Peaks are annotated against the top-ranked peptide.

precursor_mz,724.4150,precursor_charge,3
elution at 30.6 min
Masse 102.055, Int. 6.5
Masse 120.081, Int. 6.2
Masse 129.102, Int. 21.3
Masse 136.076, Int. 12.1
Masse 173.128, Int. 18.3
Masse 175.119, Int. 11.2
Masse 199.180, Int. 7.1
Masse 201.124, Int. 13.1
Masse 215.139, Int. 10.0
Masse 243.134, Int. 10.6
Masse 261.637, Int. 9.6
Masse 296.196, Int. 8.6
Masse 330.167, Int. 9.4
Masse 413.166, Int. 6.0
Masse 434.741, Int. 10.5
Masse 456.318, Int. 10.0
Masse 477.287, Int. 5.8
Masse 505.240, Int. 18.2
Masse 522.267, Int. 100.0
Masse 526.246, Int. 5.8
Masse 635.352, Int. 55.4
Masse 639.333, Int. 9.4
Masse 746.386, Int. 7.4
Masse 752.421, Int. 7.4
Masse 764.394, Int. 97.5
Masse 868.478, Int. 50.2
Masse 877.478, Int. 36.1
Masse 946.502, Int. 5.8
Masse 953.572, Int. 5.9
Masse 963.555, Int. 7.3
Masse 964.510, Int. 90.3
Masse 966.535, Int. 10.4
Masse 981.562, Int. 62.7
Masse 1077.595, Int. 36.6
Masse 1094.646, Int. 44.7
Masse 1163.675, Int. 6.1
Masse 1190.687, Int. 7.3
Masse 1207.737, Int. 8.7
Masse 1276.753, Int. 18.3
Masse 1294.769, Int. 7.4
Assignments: {"y1": 175.119, "y4": 522.267, "y4^2": 261.637, "y5": 635.352, "y6": 764.394, "y7": 877.478, "y8": 964.510, "y9": 1077.595, "y10": 1190.687, "b4": 456.318, "b8": 868.478, "b8^2": 434.741, "b9": 981.562, "b10": 1094.646, "b11": 1207.737, "b12": 1294.769, "y4-NH3": 505.240, "y6-H2O": 746.386, "y8-H2O": 946.502, "b9-H2O": 963.555, "b12-H2O": 1276.753, "a9": 953.572, "LS-CO internal": 173.128, "LS internal": 201.124, "TL internal": 215.139, "EI internal": 243.134, "SIE internal": 330.167, "GPEE internal": 413.166, "immonium E": 102.055, "immonium Y": 136.076}
Peptide: KTLLGPEEILLSIEIPYSR
Confidence: 0.99
Alternatives: none close
PTMs: none | Elemental formula: C100H167N23O30 | Calculated monoisotopic mass: 2170.2249 Da | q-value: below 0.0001 | Measured neutral mass: 2170.223 Da | Order not fixed by the main ion series: K1-L4, G5-E8, P16-S18

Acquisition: Protease: trypsin. Instrument | Orbitrap Exploris 480.